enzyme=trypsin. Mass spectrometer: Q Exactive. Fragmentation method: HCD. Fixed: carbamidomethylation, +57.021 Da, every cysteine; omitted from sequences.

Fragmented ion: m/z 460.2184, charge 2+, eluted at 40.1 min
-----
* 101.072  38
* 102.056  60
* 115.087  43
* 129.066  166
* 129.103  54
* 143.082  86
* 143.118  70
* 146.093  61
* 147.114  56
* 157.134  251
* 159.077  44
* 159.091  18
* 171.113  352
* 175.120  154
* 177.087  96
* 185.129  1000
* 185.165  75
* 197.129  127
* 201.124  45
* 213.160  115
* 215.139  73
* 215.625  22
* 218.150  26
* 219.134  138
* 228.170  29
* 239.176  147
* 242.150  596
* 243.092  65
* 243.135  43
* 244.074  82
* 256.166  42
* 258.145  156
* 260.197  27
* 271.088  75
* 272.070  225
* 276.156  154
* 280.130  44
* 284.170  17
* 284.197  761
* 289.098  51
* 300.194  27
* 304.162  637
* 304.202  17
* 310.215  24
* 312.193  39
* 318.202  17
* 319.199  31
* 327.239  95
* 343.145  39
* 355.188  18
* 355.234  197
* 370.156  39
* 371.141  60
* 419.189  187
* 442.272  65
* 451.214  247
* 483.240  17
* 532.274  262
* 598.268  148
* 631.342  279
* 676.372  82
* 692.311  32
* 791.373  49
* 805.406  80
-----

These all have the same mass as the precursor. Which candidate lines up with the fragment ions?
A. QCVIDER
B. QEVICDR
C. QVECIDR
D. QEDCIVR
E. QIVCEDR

A fits best. Counting the matched b and y ions gives 7 for A, 2 for B, 3 for C, 2 for D and 4 for E.

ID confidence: highly likely, 95%
Ion assignments:
  304.162 y(2)
  631.342 y(5)
  532.274 y(4)
  451.214 prec-H2O^2
  272.070 b(2)-NH3
  419.189 y(3)
  175.120 y(1)
  598.268 b(5)-H2O
  271.088 b(2)-H2O
  102.056 imm. E
  371.141 b(3)-NH3
  289.098 b(2)
  791.373 y(6)
  370.156 b(3)-H2O
  101.072 a(1)
  483.240 b(4)-H2O